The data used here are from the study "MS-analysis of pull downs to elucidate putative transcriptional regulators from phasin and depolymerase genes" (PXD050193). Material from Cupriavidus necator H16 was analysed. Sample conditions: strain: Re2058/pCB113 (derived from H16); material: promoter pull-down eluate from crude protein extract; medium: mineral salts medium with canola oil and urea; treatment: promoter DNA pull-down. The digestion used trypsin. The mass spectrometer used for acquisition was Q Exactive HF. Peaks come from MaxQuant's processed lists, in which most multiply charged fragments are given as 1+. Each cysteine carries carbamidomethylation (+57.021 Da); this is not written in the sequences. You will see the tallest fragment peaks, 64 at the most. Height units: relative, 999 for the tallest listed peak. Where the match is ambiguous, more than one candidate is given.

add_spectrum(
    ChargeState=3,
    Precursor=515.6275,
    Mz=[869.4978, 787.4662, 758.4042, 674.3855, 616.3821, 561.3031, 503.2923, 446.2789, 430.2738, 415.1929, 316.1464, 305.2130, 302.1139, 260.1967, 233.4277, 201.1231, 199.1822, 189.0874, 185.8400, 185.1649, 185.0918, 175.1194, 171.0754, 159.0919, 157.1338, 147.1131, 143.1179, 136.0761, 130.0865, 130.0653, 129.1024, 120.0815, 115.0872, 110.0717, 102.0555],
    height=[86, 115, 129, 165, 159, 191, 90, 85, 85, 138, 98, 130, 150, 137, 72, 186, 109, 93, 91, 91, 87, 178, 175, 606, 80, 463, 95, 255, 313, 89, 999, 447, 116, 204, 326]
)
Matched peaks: 102.06 -> imm. E, 129.10 -> b2++, 130.09 -> y1-NH3+, 147.11 -> y1+, 159.09 -> imm. W, 171.08 -> int ST-H2O, 185.09 -> int PS, 189.09 -> int ST, 260.20 -> y2+, 302.11 -> int DW, 446.28 -> y3+, 561.30 -> y4+, 674.39 -> y5+, 758.40 -> b7+, 787.47 -> y6+
Top candidate: KKPSTSELIDWLK
Assignment confidence: very strong, 99%
Other possibilities: -
Calculated monoisotopic mass: 1543.8610 Da
Precursor error: -0.2 ppm
Matched intensity: 59%
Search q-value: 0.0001
Protein's organism: Cupriavidus necator